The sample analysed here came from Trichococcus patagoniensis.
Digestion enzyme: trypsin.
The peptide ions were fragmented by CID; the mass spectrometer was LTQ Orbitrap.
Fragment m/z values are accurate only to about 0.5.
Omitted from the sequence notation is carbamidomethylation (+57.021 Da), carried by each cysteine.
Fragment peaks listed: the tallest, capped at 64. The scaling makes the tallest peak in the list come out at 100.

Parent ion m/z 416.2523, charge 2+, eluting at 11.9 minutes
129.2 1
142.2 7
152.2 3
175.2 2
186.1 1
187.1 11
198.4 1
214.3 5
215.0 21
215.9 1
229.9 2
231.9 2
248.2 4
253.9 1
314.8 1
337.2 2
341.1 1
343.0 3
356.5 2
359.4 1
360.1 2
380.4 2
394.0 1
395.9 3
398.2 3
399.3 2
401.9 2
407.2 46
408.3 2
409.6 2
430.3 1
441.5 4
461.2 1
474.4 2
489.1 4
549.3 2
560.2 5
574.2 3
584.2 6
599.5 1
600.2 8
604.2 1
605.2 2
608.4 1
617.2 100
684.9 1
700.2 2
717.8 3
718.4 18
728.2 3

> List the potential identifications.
{"ITGAGTIAK": "98%"}

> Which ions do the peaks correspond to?
489.1 y5 | 560.2 y6 | 617.2 y7 | 718.4 y8 | 215.0 b2 | 343.0 b4 | 600.2 y7-NH3 | 187.1 a2 | 407.2 prec-H2O^2